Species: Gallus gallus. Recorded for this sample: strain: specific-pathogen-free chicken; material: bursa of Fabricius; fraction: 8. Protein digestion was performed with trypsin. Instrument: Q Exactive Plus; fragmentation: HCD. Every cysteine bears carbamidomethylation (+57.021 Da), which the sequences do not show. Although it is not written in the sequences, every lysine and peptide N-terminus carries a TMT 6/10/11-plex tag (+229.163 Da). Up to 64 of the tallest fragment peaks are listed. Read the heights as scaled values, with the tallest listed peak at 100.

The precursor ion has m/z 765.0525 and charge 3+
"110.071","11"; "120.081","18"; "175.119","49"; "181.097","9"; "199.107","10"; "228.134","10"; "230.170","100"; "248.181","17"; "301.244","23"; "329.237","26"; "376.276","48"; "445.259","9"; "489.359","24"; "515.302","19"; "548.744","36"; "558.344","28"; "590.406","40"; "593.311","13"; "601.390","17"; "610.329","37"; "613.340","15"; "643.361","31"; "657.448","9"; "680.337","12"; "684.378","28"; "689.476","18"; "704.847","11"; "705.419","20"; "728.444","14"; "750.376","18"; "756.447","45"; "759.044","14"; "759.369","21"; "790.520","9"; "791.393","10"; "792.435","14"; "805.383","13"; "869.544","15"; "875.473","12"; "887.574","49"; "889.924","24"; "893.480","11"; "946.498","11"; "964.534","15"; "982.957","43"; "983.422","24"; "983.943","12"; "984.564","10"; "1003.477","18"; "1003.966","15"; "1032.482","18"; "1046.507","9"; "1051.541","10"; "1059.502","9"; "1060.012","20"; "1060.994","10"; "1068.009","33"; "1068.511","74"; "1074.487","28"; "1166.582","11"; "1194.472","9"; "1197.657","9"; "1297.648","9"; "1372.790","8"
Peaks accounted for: no ion series assigned
Leading candidate: no reliable match